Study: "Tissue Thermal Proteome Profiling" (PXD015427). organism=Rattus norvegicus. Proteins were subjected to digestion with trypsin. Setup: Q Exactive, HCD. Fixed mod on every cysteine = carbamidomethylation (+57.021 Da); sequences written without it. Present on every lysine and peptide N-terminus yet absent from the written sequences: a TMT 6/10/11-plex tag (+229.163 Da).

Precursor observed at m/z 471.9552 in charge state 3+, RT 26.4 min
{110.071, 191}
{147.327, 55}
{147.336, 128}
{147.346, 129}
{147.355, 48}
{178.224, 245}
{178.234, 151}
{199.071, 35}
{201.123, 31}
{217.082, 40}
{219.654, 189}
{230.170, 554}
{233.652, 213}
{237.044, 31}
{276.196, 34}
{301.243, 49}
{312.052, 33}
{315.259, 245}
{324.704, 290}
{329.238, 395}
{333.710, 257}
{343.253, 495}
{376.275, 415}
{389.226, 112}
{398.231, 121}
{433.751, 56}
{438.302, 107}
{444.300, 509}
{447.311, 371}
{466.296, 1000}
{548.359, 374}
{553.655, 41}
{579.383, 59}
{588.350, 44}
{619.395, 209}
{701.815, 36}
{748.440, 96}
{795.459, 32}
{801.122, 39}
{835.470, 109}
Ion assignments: y1 = 376.28, y2 = 447.31, y3 = 548.36, y4 = 619.40, y5 = 748.44, y6 = 835.47, b1 = 329.24, b2 = 466.30, b2++ = 233.65, b3 = 579.38, b4++ = 333.71, b5 = 795.46, b5++ = 398.23, b6++ = 433.75, b4-H2O++ = 324.70, b5-H2O++ = 389.23, a1 = 301.24, a2 = 438.30, int SE-H2O = 199.07, int IS = 201.12, int SE = 217.08, imm. H = 110.07, intact tag = 230.17
Rank 1: VHISEATAK (prob. 0.99)
Chemical formula: C57[13C]8H110N14[15N]2O18
Precursor mass error: +3.2 ppm
Intensity explained: 68%
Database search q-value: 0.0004
Observed mass: 1412.844 Da
Order not shown by the fragments: none